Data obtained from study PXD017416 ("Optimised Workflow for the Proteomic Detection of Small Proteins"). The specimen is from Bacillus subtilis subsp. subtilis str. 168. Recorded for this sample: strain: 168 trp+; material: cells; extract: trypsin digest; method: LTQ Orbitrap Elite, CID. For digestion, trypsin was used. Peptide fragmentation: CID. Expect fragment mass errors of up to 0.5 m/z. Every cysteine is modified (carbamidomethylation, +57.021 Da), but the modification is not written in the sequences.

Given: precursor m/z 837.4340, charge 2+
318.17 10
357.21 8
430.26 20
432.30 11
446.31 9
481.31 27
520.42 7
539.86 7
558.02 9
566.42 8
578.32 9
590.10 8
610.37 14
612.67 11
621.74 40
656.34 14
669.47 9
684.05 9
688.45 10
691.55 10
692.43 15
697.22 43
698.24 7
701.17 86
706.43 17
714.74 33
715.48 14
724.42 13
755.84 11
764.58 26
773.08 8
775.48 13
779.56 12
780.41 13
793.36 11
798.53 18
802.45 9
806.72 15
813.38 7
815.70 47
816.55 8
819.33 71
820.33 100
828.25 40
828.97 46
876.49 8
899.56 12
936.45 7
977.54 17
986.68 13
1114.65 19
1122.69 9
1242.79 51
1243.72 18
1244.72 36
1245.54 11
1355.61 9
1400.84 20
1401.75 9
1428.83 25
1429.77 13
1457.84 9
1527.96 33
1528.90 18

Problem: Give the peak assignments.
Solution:
m/z 430.26: b4
m/z 432.30: y3
m/z 558.02: b11 2+
m/z 566.42: b6-H2O
m/z 669.47: a7
m/z 688.45: y5
m/z 701.17: y12 2+
m/z 764.58: b14 2+
m/z 775.48: y6
m/z 780.41: b8-H2O
m/z 798.53: b8
m/z 828.25: prec-H2O 2+
m/z 876.49: y7
m/z 899.56: b9
m/z 977.54: y8
m/z 986.68: b10
m/z 1114.65: b11
m/z 1242.79: b12
m/z 1243.72: b12 13C
m/z 1244.72: y11
m/z 1245.54: y11 13C
m/z 1400.84: y12
m/z 1401.75: y12 13C
m/z 1428.83: b13
m/z 1429.77: b13 13C
m/z 1527.96: b14
m/z 1528.90: b14 13C

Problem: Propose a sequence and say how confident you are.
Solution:
  TGDRPGITTSQQWVK (99%)

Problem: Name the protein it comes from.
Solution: Ribosome biogenesis GTPase A (rbgA, O31743), residues 148 to 162.